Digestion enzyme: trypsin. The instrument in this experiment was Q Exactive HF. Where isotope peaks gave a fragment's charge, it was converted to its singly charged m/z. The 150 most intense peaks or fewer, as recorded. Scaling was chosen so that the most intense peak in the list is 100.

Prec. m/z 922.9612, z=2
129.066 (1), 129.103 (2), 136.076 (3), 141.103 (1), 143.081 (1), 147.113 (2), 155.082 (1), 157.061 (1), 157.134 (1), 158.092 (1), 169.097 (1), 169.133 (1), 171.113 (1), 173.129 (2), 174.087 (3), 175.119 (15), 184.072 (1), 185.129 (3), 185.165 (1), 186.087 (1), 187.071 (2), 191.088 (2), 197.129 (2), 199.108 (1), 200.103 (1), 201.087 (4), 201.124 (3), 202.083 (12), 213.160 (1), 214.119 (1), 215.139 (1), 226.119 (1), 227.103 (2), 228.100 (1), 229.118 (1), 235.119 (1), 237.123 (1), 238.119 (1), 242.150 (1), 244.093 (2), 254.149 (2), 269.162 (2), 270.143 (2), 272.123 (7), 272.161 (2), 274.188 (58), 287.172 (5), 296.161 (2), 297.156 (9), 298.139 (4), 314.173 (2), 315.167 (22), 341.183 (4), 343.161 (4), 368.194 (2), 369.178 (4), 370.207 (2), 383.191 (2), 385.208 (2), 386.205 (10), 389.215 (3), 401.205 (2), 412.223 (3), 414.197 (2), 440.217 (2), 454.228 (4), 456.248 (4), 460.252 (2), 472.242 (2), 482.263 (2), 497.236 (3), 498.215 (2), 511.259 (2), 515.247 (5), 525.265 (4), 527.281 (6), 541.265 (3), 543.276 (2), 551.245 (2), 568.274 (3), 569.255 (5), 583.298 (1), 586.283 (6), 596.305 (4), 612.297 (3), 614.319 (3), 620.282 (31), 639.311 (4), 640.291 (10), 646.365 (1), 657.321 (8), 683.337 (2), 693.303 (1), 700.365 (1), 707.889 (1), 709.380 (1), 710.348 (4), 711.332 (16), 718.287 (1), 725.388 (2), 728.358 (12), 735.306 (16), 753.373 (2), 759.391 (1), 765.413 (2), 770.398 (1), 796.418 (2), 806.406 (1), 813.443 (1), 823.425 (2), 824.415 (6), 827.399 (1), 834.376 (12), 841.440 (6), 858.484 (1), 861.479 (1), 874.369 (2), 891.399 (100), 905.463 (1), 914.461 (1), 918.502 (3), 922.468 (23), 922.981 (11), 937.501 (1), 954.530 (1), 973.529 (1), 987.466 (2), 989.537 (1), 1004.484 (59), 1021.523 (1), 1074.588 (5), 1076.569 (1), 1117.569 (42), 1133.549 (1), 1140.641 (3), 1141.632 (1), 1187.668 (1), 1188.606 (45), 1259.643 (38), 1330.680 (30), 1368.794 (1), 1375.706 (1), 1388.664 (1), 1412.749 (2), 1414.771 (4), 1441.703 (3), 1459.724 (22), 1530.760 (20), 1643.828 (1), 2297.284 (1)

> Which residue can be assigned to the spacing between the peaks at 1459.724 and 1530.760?
With a residue mass of 71.037, alanine (A) matches the gap of 71.036.

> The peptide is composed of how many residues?
Residues: 18.

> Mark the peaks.
- 891.399: y8
- 1004.484: y9
- 274.188: y2
- 1188.606: y11
- 1117.569: y10
- 1259.643: y12
- 620.282: y5
- 1330.680: y13
- 315.167: b3
- 1459.724: y14
- 1530.760: y15
- 711.332: b8-NH3
- 735.306: y6
- 175.119: y1
- 834.376: y7
- 202.083: b2
- 728.358: b8
- 386.205: b4
- 640.291: b7-NH3
- 297.156: b3-H2O
- 657.321: b7
- 272.123: internal-AEA
- 586.283: b6
- 824.415: b9-NH3
- 841.440: b9
- 569.255: b6-NH3
- 515.247: b5
- 287.172: a3
- 298.139: b3-NH3
- 710.348: b8-H2O
- 201.087: internal-AE
- 369.178: b4-NH3
- 343.161: internal-AEAA
- 639.311: b7-H2O
- 389.215: y3
- 568.274: b6-H2O
- 201.124: internal-SL
- 1441.703: y14-H2O
- 185.129: internal-LA
- 497.236: b5-H2O
- 174.087: a2
- 498.215: b5-NH3
- 272.161: internal-SLA
- 296.161: internal-LAE-H2O
- 823.425: b9-H2O
- 368.194: b4-H2O
- 254.149: internal-SLA-H2O
- 314.173: internal-LAE
- 385.208: internal-LAEA
- 401.205: internal-SLAE
- 874.369: y8-NH3
- 460.252: y4
- 987.466: y9-NH3
- 173.129: internal-SL-CO
- 187.071: internal-AD
- 813.443: a9
- 158.092: y1-NH3
- 184.072: b2-H2O
- 214.119: internal-AAA
- 718.287: y6-NH3
- 171.113: internal-LG
- 143.081: internal-AA
- 954.530: b10
- 700.365: a8
- 937.501: b10-NH3
- 157.134: internal-LA-CO

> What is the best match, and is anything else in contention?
{"NSLAEAAALLGVDC(cam)ADVR": "confident"}

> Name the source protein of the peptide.
Xaa-Pro aminopeptidase (pepPI, A0ABY3Z1R9), residues 152 to 169.

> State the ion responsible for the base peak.
m/z 891.399 corresponds to y8, i.e. the last 8 residues (GVDCADVR), charge 1+.